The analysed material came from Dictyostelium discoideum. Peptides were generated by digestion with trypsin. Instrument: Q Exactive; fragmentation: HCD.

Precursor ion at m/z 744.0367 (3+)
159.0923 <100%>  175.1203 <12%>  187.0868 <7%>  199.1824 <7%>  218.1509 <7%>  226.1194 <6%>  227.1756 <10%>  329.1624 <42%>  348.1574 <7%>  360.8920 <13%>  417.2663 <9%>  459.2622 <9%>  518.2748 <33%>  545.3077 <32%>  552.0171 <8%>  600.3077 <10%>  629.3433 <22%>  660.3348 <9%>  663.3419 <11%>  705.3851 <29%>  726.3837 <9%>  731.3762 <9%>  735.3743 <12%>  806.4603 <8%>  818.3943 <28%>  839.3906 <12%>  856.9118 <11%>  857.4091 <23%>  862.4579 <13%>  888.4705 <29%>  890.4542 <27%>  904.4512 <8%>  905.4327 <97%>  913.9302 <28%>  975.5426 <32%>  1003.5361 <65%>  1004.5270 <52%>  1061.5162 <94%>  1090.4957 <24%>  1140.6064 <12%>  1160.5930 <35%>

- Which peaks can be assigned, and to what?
  y(2): 218.1509
y(4): 518.2748
y(8): 818.3943
y(11): 1090.4957
b(3): 417.2663
b(5): 629.3433
b(7): 890.4542
b(8): 1003.5361
b(9): 1140.6064
b(11) 2+: 663.3419
b(13) 2+: 735.3743
b(16) 2+: 856.9118
b(17) 2+: 913.9302
b(17)-NH3 2+: 905.4327
a(7): 862.4579
a(8): 975.5426
W immonium: 159.0923

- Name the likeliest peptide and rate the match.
  LFRPDNFIHGQSGAGN(+0.98)NWAK (prob. 95%)

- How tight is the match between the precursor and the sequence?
  The computed m/z is 744.0311; the error is therefore +7.5 ppm.

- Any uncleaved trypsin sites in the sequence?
  No.

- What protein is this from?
  Tubulin beta chain (tubB, P32256), residues 89 to 108.